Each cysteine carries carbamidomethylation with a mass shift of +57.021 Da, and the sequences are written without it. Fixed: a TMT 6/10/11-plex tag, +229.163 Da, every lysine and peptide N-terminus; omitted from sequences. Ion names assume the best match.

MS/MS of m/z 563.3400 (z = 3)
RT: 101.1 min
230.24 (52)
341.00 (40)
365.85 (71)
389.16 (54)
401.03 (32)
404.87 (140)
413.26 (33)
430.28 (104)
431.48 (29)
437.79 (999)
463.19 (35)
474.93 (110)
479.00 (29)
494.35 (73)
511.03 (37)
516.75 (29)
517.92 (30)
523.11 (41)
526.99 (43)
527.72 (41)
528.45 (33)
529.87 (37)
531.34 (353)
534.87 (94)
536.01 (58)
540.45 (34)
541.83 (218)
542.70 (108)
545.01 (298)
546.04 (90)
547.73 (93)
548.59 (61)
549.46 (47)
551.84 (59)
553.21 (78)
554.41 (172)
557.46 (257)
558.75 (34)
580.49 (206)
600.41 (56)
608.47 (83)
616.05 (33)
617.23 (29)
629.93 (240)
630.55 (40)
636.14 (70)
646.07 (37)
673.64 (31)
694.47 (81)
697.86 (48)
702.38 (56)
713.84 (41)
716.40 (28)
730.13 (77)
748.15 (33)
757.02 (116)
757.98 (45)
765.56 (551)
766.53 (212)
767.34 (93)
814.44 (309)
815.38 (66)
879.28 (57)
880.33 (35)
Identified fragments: y4 at 430.28 | b4(2+) at 437.79 | b6(2+) at 545.01 | parent-H2O(3+) at 557.46 | b7(2+) at 580.49 | y6 at 600.41 | b8(2+) at 629.93 | y11(2+) at 694.47 | y8 at 814.44 | y8 iso1 at 815.38
Best candidate: AKTDLTAVPASR, 0.99
Modified residues: only the fixed ones
Elemental formula: C68[13C]8H132N18[15N]2O22
Theoretical neutral mass: 1687.0034 Da
Mass error: -3.1 ppm
Share of listed intensity explained: 38%
Cleavages seen: 5 of 11
Neutral mass: 1686.998 Da
Specificity: one end was not made by the enzyme
Residues the ladder does not order: K2-D4, L5-T6, P9-R12

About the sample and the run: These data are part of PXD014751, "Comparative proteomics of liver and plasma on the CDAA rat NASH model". organism=Rattus norvegicus. Proteins were cut into peptides with trypsin. Note that the data were acquired on Orbitrap Fusion Lumos with CID fragmentation. Expect fragment mass errors of up to 0.5 m/z.